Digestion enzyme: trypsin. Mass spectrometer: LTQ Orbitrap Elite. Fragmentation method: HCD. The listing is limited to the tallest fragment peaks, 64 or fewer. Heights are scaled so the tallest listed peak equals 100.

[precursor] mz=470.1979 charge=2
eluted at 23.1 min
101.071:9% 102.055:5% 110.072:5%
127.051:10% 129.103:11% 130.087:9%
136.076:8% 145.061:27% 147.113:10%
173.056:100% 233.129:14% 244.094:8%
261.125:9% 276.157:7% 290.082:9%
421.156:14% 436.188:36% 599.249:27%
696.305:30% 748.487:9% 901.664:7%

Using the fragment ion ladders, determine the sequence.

The precursor at m/z 470.1979 with charge 2+ has a neutral mass of 938.381 Da.

Stepping through the y ions from the C-terminus, beginning from water plus a proton (19.018):
y1 147.113: +128.095 = K
y2 276.157: +129.044 = E
y3 436.188: +160.031 = C(+57.02)
y4 599.249: +163.061 = Y
y5 696.305: +97.056 = P
From the final y ion to the whole peptide (MH+): 243.08 = a gap, perhaps D + Q, or E + N, or G + W

b series read N-terminus first; origin at a proton (1.007):
b2 173.056: +172.049 = a gap, perhaps D + G
b3 244.094: +71.038 = A

That gives [gap 172.049]APYC[+57.0215]EK; these steps do not settle the rest.

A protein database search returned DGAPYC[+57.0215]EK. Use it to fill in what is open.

DG weighs 172.048, for the gap of 172.049.
The whole peptide comes to 938.380 Da, against 938.381 measured.

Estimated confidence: secure
Annotation:
m/z 102.055: imm. E
m/z 129.103: y1-H2O
m/z 130.087: y1-NH3
m/z 136.076: imm. Y
m/z 145.061: a2
m/z 147.113: y1
m/z 173.056: b2
m/z 233.129: int PY-CO
m/z 244.094: b3
m/z 261.125: int PY
m/z 276.157: y2
m/z 290.082: int C[+57.0215]E
m/z 421.156: int PYC[+57.0215]
m/z 436.188: y3
m/z 599.249: y4
m/z 696.305: y5